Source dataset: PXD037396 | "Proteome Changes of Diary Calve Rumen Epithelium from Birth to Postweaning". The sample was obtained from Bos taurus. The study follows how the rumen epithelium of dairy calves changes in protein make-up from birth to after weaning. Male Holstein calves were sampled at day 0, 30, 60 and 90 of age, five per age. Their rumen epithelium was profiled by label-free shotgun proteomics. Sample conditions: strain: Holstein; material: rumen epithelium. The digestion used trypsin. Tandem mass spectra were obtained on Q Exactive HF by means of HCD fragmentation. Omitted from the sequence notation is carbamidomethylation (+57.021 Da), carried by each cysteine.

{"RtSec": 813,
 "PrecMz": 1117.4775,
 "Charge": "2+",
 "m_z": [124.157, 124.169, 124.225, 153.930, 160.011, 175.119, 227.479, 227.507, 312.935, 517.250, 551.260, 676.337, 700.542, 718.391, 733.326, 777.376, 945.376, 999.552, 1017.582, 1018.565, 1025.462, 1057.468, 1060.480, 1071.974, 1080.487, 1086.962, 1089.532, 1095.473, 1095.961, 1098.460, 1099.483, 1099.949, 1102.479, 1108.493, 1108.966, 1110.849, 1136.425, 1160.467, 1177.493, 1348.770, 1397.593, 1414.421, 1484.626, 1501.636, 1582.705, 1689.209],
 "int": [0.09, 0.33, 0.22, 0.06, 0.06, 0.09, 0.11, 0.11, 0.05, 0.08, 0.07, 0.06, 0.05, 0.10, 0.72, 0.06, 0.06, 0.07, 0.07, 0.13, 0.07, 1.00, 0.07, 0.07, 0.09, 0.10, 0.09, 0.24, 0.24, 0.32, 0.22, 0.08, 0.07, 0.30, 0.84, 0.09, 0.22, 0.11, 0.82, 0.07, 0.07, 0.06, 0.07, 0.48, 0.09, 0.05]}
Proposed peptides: {"RCTVTDQNSDGYGQTGTMSR": 0.90}
Theoretical neutral mass: 2232.9488 Da
Precursor error: -3.7 ppm
Matched intensity: 55%
Cleavages seen: 6 of 19
Protein's organism: Bos taurus
Precursor neutral mass: 2232.940 Da
Order not shown by the fragments: R1-V4, T5-D6, Q7-D10, G11-Y12, G13-T15, G16-S19
Fragment matches: 175.119 (y1), 517.250 (b4), 551.260 (y5), 733.326 (b6), 1057.468 (y10), 1108.493 (precursor-H2O^2), 1108.966 (precursor-NH3^2), 1160.467 (b10-NH3), 1177.493 (b10), 1397.593 (b12), 1484.626 (y14-NH3), 1501.636 (y14)